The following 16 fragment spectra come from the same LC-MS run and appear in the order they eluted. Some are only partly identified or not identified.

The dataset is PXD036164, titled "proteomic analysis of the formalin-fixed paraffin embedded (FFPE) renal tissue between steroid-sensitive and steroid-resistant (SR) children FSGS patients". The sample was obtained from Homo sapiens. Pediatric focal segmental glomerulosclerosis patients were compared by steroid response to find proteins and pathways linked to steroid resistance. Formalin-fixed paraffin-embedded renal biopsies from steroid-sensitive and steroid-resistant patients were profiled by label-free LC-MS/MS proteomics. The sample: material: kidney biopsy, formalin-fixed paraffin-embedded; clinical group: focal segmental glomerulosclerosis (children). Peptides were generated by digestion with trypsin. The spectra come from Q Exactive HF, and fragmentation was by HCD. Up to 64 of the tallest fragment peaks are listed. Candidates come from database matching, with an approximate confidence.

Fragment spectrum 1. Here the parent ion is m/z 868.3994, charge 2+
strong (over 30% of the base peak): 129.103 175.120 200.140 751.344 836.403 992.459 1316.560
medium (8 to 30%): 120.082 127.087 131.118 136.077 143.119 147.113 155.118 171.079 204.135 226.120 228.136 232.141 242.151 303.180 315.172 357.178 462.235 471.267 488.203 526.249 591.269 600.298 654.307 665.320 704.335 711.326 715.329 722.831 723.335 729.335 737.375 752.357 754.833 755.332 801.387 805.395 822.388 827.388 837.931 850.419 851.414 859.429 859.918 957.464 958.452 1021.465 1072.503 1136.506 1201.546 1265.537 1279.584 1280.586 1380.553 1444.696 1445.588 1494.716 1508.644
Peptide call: (+57.02)-GIKDEDGYFQFM(+15.99)GR (70%) or something unlisted (30%)
Interpreted peaks:
* 120.082 = imm F
* 136.077 = imm Y
* 175.120 = y1
* 200.140 = a2
* 228.136 = b2
* 232.141 = y2
* 471.267 = b4
* 488.203 = int(KDED)
* 526.249 = y4
* 600.298 = b5
* 654.307 = y5
* 715.329 = b6
* 722.831 = y12-CH4SO 2+
* 723.335 = y12-CH4SO 2+ isotope
* 737.375 = y6-CH4SO
* 754.833 = y12 2+
* 755.332 = b7-NH3
* 801.387 = y6
* 836.403 = precursor-CH4SO 2+
* 957.464 = y8-CH4SO
* 1021.465 = y8
* 1136.506 = y9
* 1265.537 = y10
* 1316.560 = y11-CH4SO
* 1380.553 = y11
* 1508.644 = y12

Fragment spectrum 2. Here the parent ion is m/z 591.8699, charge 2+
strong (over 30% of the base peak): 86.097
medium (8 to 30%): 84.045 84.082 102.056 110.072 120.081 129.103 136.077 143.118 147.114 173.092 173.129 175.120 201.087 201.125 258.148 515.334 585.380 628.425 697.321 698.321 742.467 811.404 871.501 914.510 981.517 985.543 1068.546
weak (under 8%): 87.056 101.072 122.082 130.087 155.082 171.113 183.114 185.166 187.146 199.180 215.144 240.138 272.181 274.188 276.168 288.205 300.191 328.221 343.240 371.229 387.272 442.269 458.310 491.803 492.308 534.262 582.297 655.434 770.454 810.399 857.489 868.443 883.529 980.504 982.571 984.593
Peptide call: SLVLDLK(+14.02)QPR (85%) or something unlisted (15%)
Monoisotopic mass: 1181.7132 Da
Cleavages seen: 5 of 9
Interpreted peaks:
* 84.045 = imm Q-NH3
* 86.097 = imm L/I
* 101.072 = imm Q
* 173.129 = a2
* 175.120 = y1
* 183.114 = b2-H2O
* 201.125 = b2
* 300.191 = b3
* 328.221 = y5 2+
* 371.229 = int(DLK(+14.02))
* 442.269 = y7 2+
* 491.803 = y8 2+
* 492.308 = y8 2+ isotope
* 655.434 = y5
* 770.454 = y6
* 883.529 = y7

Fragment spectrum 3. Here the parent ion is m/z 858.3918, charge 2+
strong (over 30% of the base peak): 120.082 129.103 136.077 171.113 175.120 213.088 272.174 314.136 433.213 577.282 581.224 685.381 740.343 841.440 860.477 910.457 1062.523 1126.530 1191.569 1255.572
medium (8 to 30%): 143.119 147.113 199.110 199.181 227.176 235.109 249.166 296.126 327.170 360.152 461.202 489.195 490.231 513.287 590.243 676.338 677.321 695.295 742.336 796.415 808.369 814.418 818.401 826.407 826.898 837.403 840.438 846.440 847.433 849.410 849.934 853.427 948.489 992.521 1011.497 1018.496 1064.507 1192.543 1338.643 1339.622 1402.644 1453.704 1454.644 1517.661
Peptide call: TPDFES(+27.99)TGLYSAM(+15.99)PR (85%) or something unlisted (15%)
Monoisotopic mass: 1714.7509 Da
Cleavages seen: 11 of 14
Interpreted peaks:
* 120.082 = imm F
* 136.077 = imm Y
* 171.113 = a2
* 175.120 = y1
* 199.110 = b2
* 272.174 = y2
* 296.126 = b3-H2O
* 314.136 = b3
* 433.213 = a4
* 461.202 = b4
* 577.282 = y5
* 590.243 = b5
* 740.343 = y6
* 853.427 = y7
* 910.457 = y8
* 1011.497 = y9
* 1062.523 = y10-CH4SO
* 1126.530 = y10
* 1191.569 = y11-CH4SO
* 1255.572 = y11
* 1338.643 = y12-CH4SO
* 1402.644 = y12
* 1517.661 = y13

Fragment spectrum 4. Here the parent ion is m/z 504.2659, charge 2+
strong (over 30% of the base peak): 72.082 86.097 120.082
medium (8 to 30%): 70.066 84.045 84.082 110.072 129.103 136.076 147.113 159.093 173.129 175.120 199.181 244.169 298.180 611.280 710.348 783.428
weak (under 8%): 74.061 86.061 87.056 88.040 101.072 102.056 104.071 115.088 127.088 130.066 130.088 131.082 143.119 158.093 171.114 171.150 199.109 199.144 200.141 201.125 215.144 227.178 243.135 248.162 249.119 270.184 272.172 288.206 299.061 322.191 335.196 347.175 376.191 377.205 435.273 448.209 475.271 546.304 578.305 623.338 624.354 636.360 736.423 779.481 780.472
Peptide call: (+27.99)-GIVVYTGDR (80%) or something unlisted (20%)
Interpreted peaks:
* 72.082 = imm V
* 74.061 = imm T
* 86.097 = imm L/I
* 88.040 = imm D
* 136.076 = imm Y
* 158.093 = y1-NH3
* 171.114 = a2
* 171.150 = int(VV-CO)
* 175.120 = y1
* 199.109 = b2
* 199.144 = int(VV)
* 270.184 = a3
* 298.180 = b3
* 448.209 = y4
* 611.280 = y5
* 710.348 = y6

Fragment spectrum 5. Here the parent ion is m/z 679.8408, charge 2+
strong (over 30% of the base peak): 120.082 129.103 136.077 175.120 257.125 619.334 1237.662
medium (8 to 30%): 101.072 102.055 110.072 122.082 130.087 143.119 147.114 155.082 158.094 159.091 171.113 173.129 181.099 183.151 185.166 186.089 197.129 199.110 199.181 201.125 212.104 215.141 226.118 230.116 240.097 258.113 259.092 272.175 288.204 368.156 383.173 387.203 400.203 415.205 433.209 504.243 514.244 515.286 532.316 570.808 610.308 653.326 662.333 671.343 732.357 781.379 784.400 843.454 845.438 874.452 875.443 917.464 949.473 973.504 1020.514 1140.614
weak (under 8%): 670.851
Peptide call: (+27.99)-GATQQILDEAER (80%) or GAT(+27.99)QQILDEAER (10%)
Too few site-determining ions to place the modification firmly.
Interpreted peaks for the first candidate:
* 101.072 = imm Q
* 102.055 = imm E
* 158.094 = y1-NH3
* 175.120 = y1
* 230.116 = a3
* 240.097 = b3-H2O
* 258.113 = b3
* 368.156 = b4-H2O
* 504.243 = y4
* 732.357 = y6
* 845.438 = y7
* 973.504 = y8

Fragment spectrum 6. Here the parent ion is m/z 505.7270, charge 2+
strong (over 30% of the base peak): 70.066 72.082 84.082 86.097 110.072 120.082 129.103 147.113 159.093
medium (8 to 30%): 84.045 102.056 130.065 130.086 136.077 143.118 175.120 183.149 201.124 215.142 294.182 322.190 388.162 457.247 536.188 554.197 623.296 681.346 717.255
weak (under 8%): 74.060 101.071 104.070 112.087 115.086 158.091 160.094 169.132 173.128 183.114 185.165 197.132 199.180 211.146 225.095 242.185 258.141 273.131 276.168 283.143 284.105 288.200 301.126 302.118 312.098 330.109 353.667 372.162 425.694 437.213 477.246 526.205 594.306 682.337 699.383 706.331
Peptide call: (+27.99)-DWSHYFK (85%) or something unlisted (15%)
Monoisotopic mass: 1009.4294 Da
Cleavages seen: 5 of 6
Interpreted peaks:
* 84.082 = imm K-NH3
* 110.072 = imm H
* 120.082 = imm F
* 129.103 = y1-H2O
* 130.086 = y1-NH3
* 136.077 = imm Y
* 147.113 = y1
* 159.093 = imm W
* 294.182 = y2
* 302.118 = a2
* 312.098 = b2-H2O
* 330.109 = b2
* 388.162 = int(SHY)
* 457.247 = y3
* 526.205 = a4
* 536.188 = b4-H2O
* 554.197 = b4
* 594.306 = y4

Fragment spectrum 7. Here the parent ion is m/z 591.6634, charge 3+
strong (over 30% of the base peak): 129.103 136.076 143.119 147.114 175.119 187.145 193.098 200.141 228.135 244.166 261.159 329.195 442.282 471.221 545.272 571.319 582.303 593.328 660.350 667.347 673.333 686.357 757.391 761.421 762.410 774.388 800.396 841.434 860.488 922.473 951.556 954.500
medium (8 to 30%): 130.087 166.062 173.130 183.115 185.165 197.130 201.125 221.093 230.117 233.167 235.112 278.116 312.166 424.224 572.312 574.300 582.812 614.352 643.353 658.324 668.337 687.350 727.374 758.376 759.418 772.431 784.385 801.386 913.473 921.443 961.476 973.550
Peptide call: TQLK(+14.02)EFVLNDELPGR (65%) or TQLKE(+14.02)FVLNDELPGR (20%)
Too few site-determining ions to place the modification firmly.
Interpreted peaks for the first candidate:
* 175.119 = y1
* 230.117 = b2
* 312.166 = y3-NH3
* 329.195 = y3
* 442.282 = y4
* 571.319 = y5
* 614.352 = b5
* 668.337 = y6-H2O
* 686.357 = y6
* 761.421 = b6
* 762.410 = b13-H2O 2+
* 772.431 = y13 2+
* 800.396 = y7
* 860.488 = b7
* 913.473 = y8

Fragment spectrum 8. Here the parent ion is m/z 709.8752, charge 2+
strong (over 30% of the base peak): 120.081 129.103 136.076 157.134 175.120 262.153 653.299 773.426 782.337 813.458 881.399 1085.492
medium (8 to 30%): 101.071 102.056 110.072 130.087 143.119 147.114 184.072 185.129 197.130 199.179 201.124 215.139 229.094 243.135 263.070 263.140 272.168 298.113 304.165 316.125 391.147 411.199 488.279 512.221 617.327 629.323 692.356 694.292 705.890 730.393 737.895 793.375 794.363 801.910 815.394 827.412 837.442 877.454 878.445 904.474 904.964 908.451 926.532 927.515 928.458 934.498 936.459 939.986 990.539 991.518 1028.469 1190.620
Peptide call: (+57.02)-GNSIIM(+15.99)LEALER (70%) or something unlisted (30%)
Interpreted peaks:
* 102.056 = imm E
* 175.120 = y1
* 229.094 = b2
* 298.113 = b3-H2O
* 304.165 = y2
* 316.125 = b3
* 411.199 = b4-H2O
* 488.279 = y4
* 617.327 = y5
* 877.454 = y7
* 926.532 = y8-CH4SO
* 990.539 = y8

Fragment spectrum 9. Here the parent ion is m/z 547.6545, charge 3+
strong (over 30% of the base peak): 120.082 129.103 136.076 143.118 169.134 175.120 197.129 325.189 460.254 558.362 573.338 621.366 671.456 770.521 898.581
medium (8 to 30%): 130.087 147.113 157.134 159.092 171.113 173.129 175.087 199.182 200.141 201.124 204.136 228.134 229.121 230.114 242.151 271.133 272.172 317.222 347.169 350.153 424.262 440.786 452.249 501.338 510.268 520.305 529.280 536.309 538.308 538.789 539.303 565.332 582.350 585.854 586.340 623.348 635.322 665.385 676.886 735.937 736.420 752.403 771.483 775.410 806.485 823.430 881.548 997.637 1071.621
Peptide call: VATQAVEDVLNIAK(+14.02)R (25%) or VATQAVE(+14.02)DVLNIAKR (5%) or VATQAVED(+14.02)VLNIAKR (5%) or something unlisted (65%)
Too few site-determining ions to place the modification firmly.
Interpreted peaks for the first candidate:
* 143.118 = a2
* 171.113 = b2
* 175.120 = y1
* 536.309 = y9 2+
* 585.854 = y10 2+
* 621.366 = y11 2+
* 676.886 = y12-NH3 2+
* 1071.621 = y9

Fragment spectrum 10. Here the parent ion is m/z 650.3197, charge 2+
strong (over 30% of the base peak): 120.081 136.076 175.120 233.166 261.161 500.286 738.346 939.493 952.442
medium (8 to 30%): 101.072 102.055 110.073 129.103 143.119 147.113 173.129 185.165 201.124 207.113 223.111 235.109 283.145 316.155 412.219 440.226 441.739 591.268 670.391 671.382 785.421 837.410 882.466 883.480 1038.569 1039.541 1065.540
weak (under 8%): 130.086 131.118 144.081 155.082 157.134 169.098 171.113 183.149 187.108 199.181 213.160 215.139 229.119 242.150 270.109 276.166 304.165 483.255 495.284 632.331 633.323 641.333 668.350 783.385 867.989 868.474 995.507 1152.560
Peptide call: FSIDVFE(+57.02)ETR (35%) or FSIDVFEE(+57.02)TR (35%) or something unlisted (30%)
Too few site-determining ions to place the modification firmly.
Interpreted peaks for the first candidate:
* 102.055 = imm E
* 120.081 = imm F
* 175.120 = y1
* 207.113 = a2
* 235.109 = b2
* 276.166 = y2
* 316.155 = int(SID)
* 738.346 = y5
* 837.410 = y6
* 952.442 = y7
* 1152.560 = y9

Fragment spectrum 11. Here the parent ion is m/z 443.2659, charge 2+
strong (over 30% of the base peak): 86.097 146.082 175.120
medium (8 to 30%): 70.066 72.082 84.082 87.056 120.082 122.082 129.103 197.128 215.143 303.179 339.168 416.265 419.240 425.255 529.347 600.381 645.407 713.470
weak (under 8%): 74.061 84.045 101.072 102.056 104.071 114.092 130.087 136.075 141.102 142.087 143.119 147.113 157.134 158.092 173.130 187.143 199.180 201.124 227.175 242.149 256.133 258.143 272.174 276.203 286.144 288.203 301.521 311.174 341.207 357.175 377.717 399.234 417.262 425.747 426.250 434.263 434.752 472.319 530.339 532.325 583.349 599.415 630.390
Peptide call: (+27.99)-LNTLLQR (90%)
Monoisotopic mass: 884.5080 Da
Cleavages seen: 6 of 6
Interpreted peaks:
* 74.061 = imm T
* 84.045 = imm Q-NH3
* 86.097 = imm L/I
* 87.056 = imm N
* 101.072 = imm Q
* 114.092 = a1
* 142.087 = b1
* 158.092 = y1-NH3
* 175.120 = y1
* 256.133 = b2
* 303.179 = y2
* 339.168 = b3-H2O
* 357.175 = b3
* 399.234 = y3-NH3
* 416.265 = y3
* 434.263 = precursor-H2O 2+
* 434.752 = precursor-NH3 2+
* 529.347 = y4
* 583.349 = b5
* 630.390 = y5

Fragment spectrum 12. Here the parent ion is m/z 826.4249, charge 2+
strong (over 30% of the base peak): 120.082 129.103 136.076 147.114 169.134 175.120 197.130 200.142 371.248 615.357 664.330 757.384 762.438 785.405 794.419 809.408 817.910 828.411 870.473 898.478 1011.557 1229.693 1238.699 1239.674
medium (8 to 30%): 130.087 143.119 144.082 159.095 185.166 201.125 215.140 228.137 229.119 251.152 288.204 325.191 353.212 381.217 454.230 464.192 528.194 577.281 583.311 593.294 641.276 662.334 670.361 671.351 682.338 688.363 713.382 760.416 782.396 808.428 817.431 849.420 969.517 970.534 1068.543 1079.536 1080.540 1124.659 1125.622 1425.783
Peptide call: (+27.99)-M(+15.99)THNLLLNYGLYR (50%) or M(+15.99)T(+27.99)HNLLLNYGLYR (20%) or something unlisted (30%)
Too few site-determining ions to place the modification firmly.
Interpreted peaks for the first candidate:
* 136.076 = imm Y
* 175.120 = y1
* 464.192 = b4-CH4SO
* 528.194 = b4
* 577.281 = b5-CH4SO
* 641.276 = b5
* 671.351 = y5
* 785.405 = y6
* 794.419 = precursor-CH4SO 2+
* 817.431 = precursor-H2O 2+
* 817.910 = precursor-NH3 2+
* 849.420 = b7-H2O
* 898.478 = y7
* 1011.557 = y8
* 1124.659 = y9
* 1238.699 = y10

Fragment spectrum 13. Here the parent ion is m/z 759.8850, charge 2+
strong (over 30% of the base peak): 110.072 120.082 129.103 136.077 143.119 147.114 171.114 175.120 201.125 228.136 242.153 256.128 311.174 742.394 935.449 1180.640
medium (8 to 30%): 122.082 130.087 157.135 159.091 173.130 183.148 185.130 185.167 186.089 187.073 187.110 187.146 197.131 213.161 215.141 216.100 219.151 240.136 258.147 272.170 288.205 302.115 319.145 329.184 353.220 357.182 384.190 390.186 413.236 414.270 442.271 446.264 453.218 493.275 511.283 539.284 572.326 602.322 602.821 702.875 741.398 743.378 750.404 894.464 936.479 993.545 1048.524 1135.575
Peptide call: (+27.99)-QVQSLTC(+57.02)EVDALK (90%)
Monoisotopic mass: 1517.7396 Da
Cleavages seen: 6 of 12
Interpreted peaks:
* 129.103 = y1-H2O
* 130.087 = y1-NH3
* 147.114 = y1
* 228.136 = a2
* 256.128 = b2
* 384.190 = b3
* 446.264 = y4
* 453.218 = b4-H2O
* 935.449 = y8
* 1048.524 = y9
* 1135.575 = y10

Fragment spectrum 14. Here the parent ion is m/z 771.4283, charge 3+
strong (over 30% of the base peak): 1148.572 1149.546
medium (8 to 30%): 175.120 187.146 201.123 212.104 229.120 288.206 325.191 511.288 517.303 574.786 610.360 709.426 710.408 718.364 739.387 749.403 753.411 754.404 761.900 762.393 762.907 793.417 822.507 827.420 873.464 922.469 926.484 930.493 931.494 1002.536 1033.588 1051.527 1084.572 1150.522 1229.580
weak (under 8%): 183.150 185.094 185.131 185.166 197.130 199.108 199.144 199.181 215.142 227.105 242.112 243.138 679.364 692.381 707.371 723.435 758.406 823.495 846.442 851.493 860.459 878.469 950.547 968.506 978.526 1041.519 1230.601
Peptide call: VPATLQVLQTLPEEN(+0.98)YQVLR (45%) or VPATLQVLQTLPEENYQ(+0.98)VLR (40%)
Too few site-determining ions to place the modification firmly.
Interpreted peaks for the first candidate:
* 175.120 = y1
* 197.130 = b2
* 288.206 = y2
* 511.288 = int(PATLQ)
* 574.786 = y9 2+
* 610.360 = b6
* 709.426 = b7
* 793.417 = y6
* 822.507 = b8
* 922.469 = y7
* 1033.588 = b10-H2O
* 1051.527 = y8
* 1148.572 = y9

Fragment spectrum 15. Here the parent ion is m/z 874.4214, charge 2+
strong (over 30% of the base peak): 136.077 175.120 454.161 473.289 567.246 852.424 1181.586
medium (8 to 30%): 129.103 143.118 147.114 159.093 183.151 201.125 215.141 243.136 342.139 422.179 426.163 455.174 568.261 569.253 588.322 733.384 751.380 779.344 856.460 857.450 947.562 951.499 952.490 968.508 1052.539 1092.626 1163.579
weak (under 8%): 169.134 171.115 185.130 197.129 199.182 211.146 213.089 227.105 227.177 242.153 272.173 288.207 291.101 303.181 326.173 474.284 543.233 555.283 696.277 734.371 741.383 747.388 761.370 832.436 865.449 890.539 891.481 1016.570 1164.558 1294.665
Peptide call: (+27.99)-FDYIETVTYDGIQR (85%) or something unlisted (15%)
Monoisotopic mass: 1746.8101 Da
Cleavages seen: 10 of 13
Interpreted peaks:
* 136.077 = imm Y
* 143.118 = int(GI-CO)
* 171.115 = int(GI)
* 175.120 = y1
* 201.125 = int(TV)
* 215.141 = int(IE-CO)
* 242.153 = int(IQ)
* 243.136 = int(IE)
* 291.101 = b2
* 303.181 = y2
* 426.163 = a3
* 454.161 = b3
* 473.289 = y4
* 567.246 = b4
* 696.277 = b5
* 751.380 = y6
* 852.424 = y7
* 951.499 = y8
* 1052.539 = y9
* 1163.579 = y10-H2O
* 1164.558 = y10-NH3
* 1181.586 = y10
* 1294.665 = y11

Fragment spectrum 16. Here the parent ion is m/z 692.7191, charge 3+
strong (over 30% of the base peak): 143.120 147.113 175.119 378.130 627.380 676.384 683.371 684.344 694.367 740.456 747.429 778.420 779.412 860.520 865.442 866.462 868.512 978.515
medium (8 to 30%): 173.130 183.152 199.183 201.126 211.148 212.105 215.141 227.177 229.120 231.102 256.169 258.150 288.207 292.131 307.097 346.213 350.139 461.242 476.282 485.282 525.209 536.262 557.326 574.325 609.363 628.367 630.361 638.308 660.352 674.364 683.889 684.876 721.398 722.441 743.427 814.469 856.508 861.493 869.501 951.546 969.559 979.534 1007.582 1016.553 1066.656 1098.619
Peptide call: ELK(+14.02)ELLQTELSGFLDAQK (55%) or E(+14.02)LKELLQTELSGFLDAQK (15%) or ELKE(+14.02)LLQTELSGFLDAQK (15%) or something unlisted (15%)
Too few site-determining ions to place the modification firmly.
Interpreted peaks for the first candidate:
* 147.113 = y1
* 215.141 = a2
* 258.150 = y2-NH3
* 292.131 = int(SGF)
* 346.213 = y3
* 461.242 = y4
* 476.282 = b8-H2O 2+
* 485.282 = b8 2+
* 574.325 = y5
* 609.363 = b5-H2O
* 627.380 = b5
* 721.398 = y6
* 722.441 = b6-H2O
* 740.456 = b6
* 778.420 = y7
* 865.442 = y8
* 868.512 = b7
* 951.546 = b8-H2O
* 969.559 = b8
* 978.515 = y9
* 1098.619 = b9